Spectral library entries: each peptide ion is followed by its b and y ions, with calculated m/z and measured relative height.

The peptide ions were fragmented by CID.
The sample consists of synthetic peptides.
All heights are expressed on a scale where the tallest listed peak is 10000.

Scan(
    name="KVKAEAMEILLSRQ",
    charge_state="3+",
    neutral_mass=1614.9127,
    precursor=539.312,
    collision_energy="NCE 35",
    peaks=[(195.608, 10, "y3++"), (214.155, 7, "b4++"), (228.171, 233, "b2"), (252.150, 112, "y4++"), (278.676, 37, "b5++"), (303.178, 1053, "y2"), (308.692, 391, "y5++"), (314.195, 109, "b6++"), (356.266, 274, "b3"), (365.235, 477, "y6++"), (379.715, 374, "b7++"), (390.210, 5239, "y3"), (427.303, 320, "b4"), (429.756, 199, "y7++"), (444.236, 1216, "b8++"), (495.276, 235, "y8++"), (500.778, 5825, "b9++"), (503.294, 8125, "y4"), (530.795, 1542, "y9++"), (556.345, 486, "b5"), (557.320, 5557, "b10++"), (595.316, 94, "y10++"), (613.862, 5020, "b11++"), (616.378, 4287, "y5"), (627.382, 698, "b6"), (630.834, 25, "y11++"), (657.378, 1906, "b12++"), (694.882, 273, "y12++"), (729.462, 923, "y6"), (735.429, 10000, "b13++"), (744.416, 864, "y13++"), (758.423, 699, "b7"), (858.504, 271, "y7"), (887.466, 889, "b8"), (989.545, 20, "y8"), (1000.550, 701, "b9"), (1060.582, 6, "y9"), (1113.634, 155, "b10"), (1226.718, 3, "b11"), (1260.662, 5, "y11")]
)

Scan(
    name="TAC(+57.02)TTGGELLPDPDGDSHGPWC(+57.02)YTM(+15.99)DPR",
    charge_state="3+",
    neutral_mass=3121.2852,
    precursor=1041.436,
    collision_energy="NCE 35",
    peaks=[(333.123, 40, "b3"), (387.199, 12, "y3"), (399.676, 7, "y6++"), (434.170, 55, "b4"), (534.234, 30, "y4"), (535.218, 111, "b5"), (592.240, 48, "b6"), (621.258, 30, "y9++"), (635.282, 111, "y5"), (649.261, 71, "b7"), (718.298, 52, "y11++"), (761.814, 334, "y12++"), (778.304, 307, "b8"), (798.345, 79, "y6"), (819.327, 90, "y13++"), (847.838, 1071, "y14++"), (891.388, 995, "b9"), (905.351, 113, "y15++"), (912.889, 67, "b18++"), (941.400, 142, "b19++"), (953.878, 5732, "y16++"), (958.376, 204, "y7"), (989.926, 30, "b20++"), (1004.472, 3198, "b10"), (1011.391, 414, "y17++"), (1059.918, 10000, "y18++"), (1082.966, 148, "b21++"), (1101.525, 80, "b11"), (1116.460, 4707, "y19++"), (1144.455, 57, "y8"), (1173.002, 2930, "y20++"), (1216.551, 517, "b12"), (1237.523, 574, "y21++"), (1241.508, 116, "y9"), (1244.513, 87, "b23++"), (1266.034, 1262, "y22++"), (1294.544, 2910, "y23++"), (1295.036, 2910, "b24++"), (1298.529, 251, "y10"), (1313.604, 46, "b13"), (1345.068, 1149, "y24++"), (1368.554, 89, "b25++"), (1395.592, 1287, "y25++"), (1426.068, 2236, "b26++"), (1428.631, 291, "b14"), (1474.594, 59, "b27++"), (1475.607, 247, "y26++"), (1485.653, 42, "b15"), (1522.620, 251, "y12"), (1600.680, 126, "b16"), (1637.647, 131, "y13"), (1687.712, 21, "b17"), (1694.669, 93, "y14"), (1809.696, 9, "y15"), (1824.771, 16, "b18"), (1881.792, 13, "b19"), (1906.748, 82, "y16"), (1978.845, 5, "b20")]
)

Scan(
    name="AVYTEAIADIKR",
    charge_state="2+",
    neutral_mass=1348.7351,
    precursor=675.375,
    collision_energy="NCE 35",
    peaks=[(303.214, 439, "y2"), (334.176, 396, "b3"), (358.227, 51, "y6++"), (393.745, 338, "y7++"), (416.298, 2217, "y3"), (435.224, 486, "b4"), (458.267, 431, "y8++"), (508.790, 2161, "y9++"), (531.325, 2695, "y4"), (564.266, 456, "b5"), (588.319, 8, "b11++"), (590.322, 10000, "y10++"), (602.362, 6489, "y5"), (635.304, 1362, "b6"), (639.856, 786, "y11++"), (715.446, 4492, "y6"), (748.388, 724, "b7"), (786.483, 6016, "y7"), (819.425, 358, "b8"), (915.526, 3130, "y8"), (934.452, 459, "b9"), (1016.573, 2805, "y9"), (1047.536, 210, "b10"), (1175.631, 18, "b11"), (1179.637, 1400, "y10"), (1278.705, 6, "y11")]
)

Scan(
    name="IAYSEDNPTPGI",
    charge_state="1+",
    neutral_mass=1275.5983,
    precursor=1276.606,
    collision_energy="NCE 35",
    peaks=[(387.224, 45, "y4"), (435.224, 55, "b4"), (484.277, 1091, "y5"), (564.266, 221, "b5"), (598.320, 978, "y6"), (679.293, 580, "b6"), (713.346, 394, "y7"), (793.336, 3630, "b7"), (842.389, 398, "y8"), (890.389, 682, "b8"), (929.421, 1666, "y9"), (991.437, 10000, "b9"), (1088.490, 406, "b10"), (1092.484, 1549, "y10"), (1145.511, 1718, "b11"), (1163.521, 137, "y11")]
)

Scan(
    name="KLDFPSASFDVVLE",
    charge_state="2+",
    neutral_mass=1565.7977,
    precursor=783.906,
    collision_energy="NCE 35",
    peaks=[(242.186, 98, "b2"), (261.145, 1810, "y2"), (357.213, 239, "b3"), (360.213, 604, "y3"), (380.205, 8, "b7++"), (423.721, 13, "b8++"), (459.281, 171, "y4"), (497.256, 19, "b9++"), (504.282, 2681, "b4"), (554.769, 113, "b10++"), (574.308, 323, "y5"), (601.334, 173, "b5"), (604.303, 1410, "b11++"), (653.838, 3923, "b12++"), (688.366, 369, "b6"), (710.380, 10000, "b13++"), (721.377, 399, "y6"), (759.404, 1378, "b7"), (808.409, 641, "y7"), (846.436, 646, "b8"), (879.446, 148, "y8"), (966.478, 154, "y9"), (993.504, 635, "b9"), (1063.531, 1992, "y10"), (1108.531, 523, "b10"), (1207.599, 3142, "b11"), (1210.599, 384, "y11"), (1306.668, 7363, "b12"), (1325.626, 120, "y12"), (1419.752, 346, "b13"), (1438.710, 15, "y13")]
)

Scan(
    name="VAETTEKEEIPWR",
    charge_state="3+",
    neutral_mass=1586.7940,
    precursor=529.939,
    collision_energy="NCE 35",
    peaks=[(171.113, 645, "b2"), (175.119, 74, "y1"), (181.103, 4, "y2++"), (229.629, 1257, "y3++"), (286.171, 206, "y4++"), (300.155, 231, "b3"), (350.692, 37, "y5++"), (361.198, 314, "y2"), (380.198, 36, "b7++"), (401.203, 212, "b4"), (415.214, 97, "y6++"), (444.719, 314, "b8++"), (458.251, 6089, "y3"), (479.261, 202, "y7++"), (502.251, 298, "b5"), (509.240, 1032, "b9++"), (543.783, 438, "y8++"), (565.782, 1370, "b10++"), (571.335, 640, "y4"), (594.306, 913, "y9++"), (614.309, 121, "b11++"), (631.293, 215, "b6"), (644.830, 1493, "y10++"), (700.378, 2145, "y5"), (707.348, 29, "b12++"), (709.352, 10000, "y11++"), (744.870, 2861, "y12++"), (759.388, 102, "b7"), (829.420, 203, "y6"), (888.431, 111, "b8"), (957.515, 16, "y7"), (1017.474, 1021, "b9"), (1086.558, 1, "y8"), (1130.558, 398, "b10"), (1187.605, 1, "y9")]
)

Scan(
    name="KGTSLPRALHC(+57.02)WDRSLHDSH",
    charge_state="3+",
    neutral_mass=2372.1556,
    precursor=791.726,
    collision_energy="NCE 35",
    peaks=[(243.109, 557, "y2"), (244.147, 63, "b5++"), (248.101, 8, "y4++"), (287.171, 35, "b3"), (348.159, 7, "y6++"), (358.136, 258, "y3"), (370.724, 8, "b7++"), (374.203, 50, "b4"), (406.243, 13, "b8++"), (426.210, 226, "y7++"), (487.287, 110, "b5"), (495.195, 288, "y4"), (531.314, 226, "b10++"), (576.763, 84, "y9++"), (584.340, 121, "b6"), (608.279, 150, "y5"), (611.330, 217, "b11++"), (656.778, 366, "y10++"), (695.311, 280, "y6"), (704.369, 122, "b12++"), (725.307, 236, "y11++"), (740.441, 1459, "b7"), (761.883, 1493, "b13++"), (781.849, 99, "y12++"), (811.478, 70, "b8"), (817.368, 122, "y13++"), (839.933, 320, "b14++"), (851.412, 734, "y7"), (883.449, 111, "b15++"), (895.419, 65, "y14++"), (924.562, 170, "b9"), (939.991, 924, "b16++"), (943.945, 859, "y15++"), (966.439, 206, "y8"), (1000.487, 560, "y16++"), (1044.003, 544, "y17++"), (1061.621, 308, "b10"), (1066.034, 10000, "b18++"), (1094.527, 1030, "y18++"), (1109.550, 2415, "b19++"), (1123.038, 2374, "y19++"), (1152.518, 302, "y9"), (1221.652, 20, "b11"), (1312.549, 94, "y10"), (1449.608, 11, "y11"), (1522.758, 317, "b13"), (1562.692, 8, "y12")]
)

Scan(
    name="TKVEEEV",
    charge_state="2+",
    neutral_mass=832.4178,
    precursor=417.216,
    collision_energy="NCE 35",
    peaks=[(118.086, 138, "y1"), (230.150, 4631, "b2"), (247.129, 667, "y2"), (294.155, 143, "b5++"), (329.218, 758, "b3"), (358.677, 3484, "b6++"), (366.692, 37, "y6++"), (376.171, 2013, "y3"), (458.261, 2869, "b4"), (505.214, 661, "y4"), (587.304, 2700, "b5"), (604.282, 6235, "y5"), (716.346, 10000, "b6"), (732.377, 145, "y6")]
)

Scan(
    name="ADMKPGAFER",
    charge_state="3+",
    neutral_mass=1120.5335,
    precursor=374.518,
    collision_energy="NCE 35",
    peaks=[(152.584, 1, "y2++"), (175.119, 56, "y1"), (187.071, 1021, "b2"), (226.119, 296, "y3++"), (261.637, 70, "y4++"), (272.133, 15, "b5++"), (290.148, 13, "y5++"), (300.644, 23, "b6++"), (304.162, 222, "y2"), (318.112, 48, "b3"), (336.163, 85, "b7++"), (338.674, 344, "y6++"), (402.722, 817, "y7++"), (409.697, 32, "b8++"), (446.207, 11, "b4"), (451.230, 309, "y3"), (468.242, 10000, "y8++"), (474.218, 18, "b9++"), (522.267, 20, "y4"), (525.755, 2089, "y9++"), (543.260, 8, "b5"), (579.289, 30, "y5"), (600.281, 21, "b6"), (671.318, 97, "b7"), (676.341, 840, "y6"), (804.436, 6, "y7"), (818.387, 2, "b8")]
)

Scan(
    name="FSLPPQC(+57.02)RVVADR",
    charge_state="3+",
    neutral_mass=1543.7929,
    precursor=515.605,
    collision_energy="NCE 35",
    peaks=[(175.119, 123, "y1"), (181.095, 7, "y3++"), (230.629, 15, "y4++"), (235.108, 384, "b2"), (280.164, 5, "y5++"), (290.146, 46, "y2"), (348.192, 155, "b3"), (358.214, 51, "y6++"), (361.183, 94, "y3"), (445.245, 76, "b4"), (460.251, 508, "y4"), (493.747, 353, "b8++"), (502.259, 135, "y8++"), (542.297, 24, "b5"), (543.282, 89, "b9++"), (550.785, 700, "y9++"), (559.320, 50, "y5"), (592.816, 65, "b10++"), (599.311, 10000, "y10++"), (628.334, 33, "b11++"), (655.854, 2346, "y11++"), (670.356, 53, "b6"), (685.848, 133, "b12++"), (699.370, 668, "y12++"), (715.421, 23, "y6"), (830.387, 28, "b7"), (875.452, 9, "y7"), (1003.510, 2, "y8"), (1100.563, 5, "y9")]
)

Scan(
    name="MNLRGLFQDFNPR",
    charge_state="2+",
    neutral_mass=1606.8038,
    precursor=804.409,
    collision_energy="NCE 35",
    peaks=[(246.091, 206, "b2"), (272.172, 558, "y2"), (343.194, 17, "b6++"), (359.175, 179, "b3"), (386.215, 174, "y3"), (388.688, 15, "y6++"), (462.222, 28, "y7++"), (515.276, 792, "b4"), (533.283, 10000, "y4"), (538.271, 155, "b9++"), (547.275, 30, "y9++"), (572.297, 139, "b5"), (625.325, 232, "y10++"), (648.310, 693, "y5"), (681.867, 222, "y11++"), (685.381, 270, "b6"), (717.353, 83, "b12++"), (738.889, 100, "y12++"), (776.369, 828, "y6"), (832.450, 319, "b7"), (923.437, 920, "y7"), (960.508, 479, "b8"), (1036.521, 251, "y8"), (1075.535, 9844, "b9"), (1093.542, 1989, "y9"), (1222.604, 302, "b10"), (1249.644, 23, "y10"), (1336.647, 1345, "b11"), (1362.728, 5, "y11"), (1433.699, 156, "b12")]
)

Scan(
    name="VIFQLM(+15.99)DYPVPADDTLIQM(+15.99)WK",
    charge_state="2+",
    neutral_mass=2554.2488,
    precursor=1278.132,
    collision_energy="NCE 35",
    peaks=[(360.228, 6, "b3"), (480.228, 321, "y3"), (488.287, 71, "b4"), (601.371, 213, "b5"), (608.286, 887, "y4"), (667.326, 96, "y11++"), (721.370, 672, "y5"), (748.406, 238, "b6"), (765.387, 86, "y13++"), (834.454, 319, "y6"), (863.433, 732, "b7"), (904.432, 16, "y15++"), (935.502, 342, "y7"), (1026.496, 2971, "b8"), (1034.492, 260, "y17++"), (1050.529, 567, "y8"), (1098.521, 195, "y18++"), (1123.549, 267, "b9"), (1165.556, 733, "y9"), (1172.055, 478, "y19++"), (1222.618, 4788, "b10"), (1228.597, 66, "y20++"), (1236.593, 158, "y10"), (1319.670, 38, "b11"), (1333.646, 10000, "y11"), (1390.708, 302, "b12"), (1432.714, 231, "y12"), (1505.734, 146, "b13"), (1529.767, 5474, "y13"), (1620.761, 100, "b14"), (1692.830, 936, "y14"), (1721.809, 59, "b15"), (1807.857, 520, "y15"), (1834.893, 279, "b16"), (1947.977, 734, "b17"), (1954.892, 332, "y16")]
)

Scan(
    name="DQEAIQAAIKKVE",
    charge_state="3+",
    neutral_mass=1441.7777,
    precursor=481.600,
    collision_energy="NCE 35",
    peaks=[(148.060, 345, "y1"), (188.116, 27, "y3++"), (244.093, 6982, "b2"), (247.129, 198, "y2"), (252.163, 70, "y4++"), (344.224, 370, "y6++"), (373.135, 2323, "b3"), (375.224, 284, "y3"), (379.742, 1636, "y7++"), (444.173, 10000, "b4"), (503.319, 332, "y4"), (534.788, 157, "b10++"), (557.257, 502, "b5"), (598.835, 464, "b11++"), (616.403, 447, "y5"), (648.370, 1035, "b12++"), (664.383, 93, "y12++"), (685.315, 162, "b6"), (687.440, 308, "y6"), (756.352, 83, "b7"), (758.477, 332, "y7"), (827.389, 91, "b8"), (886.536, 51, "y8"), (940.473, 28, "b9"), (1068.568, 12, "b10")]
)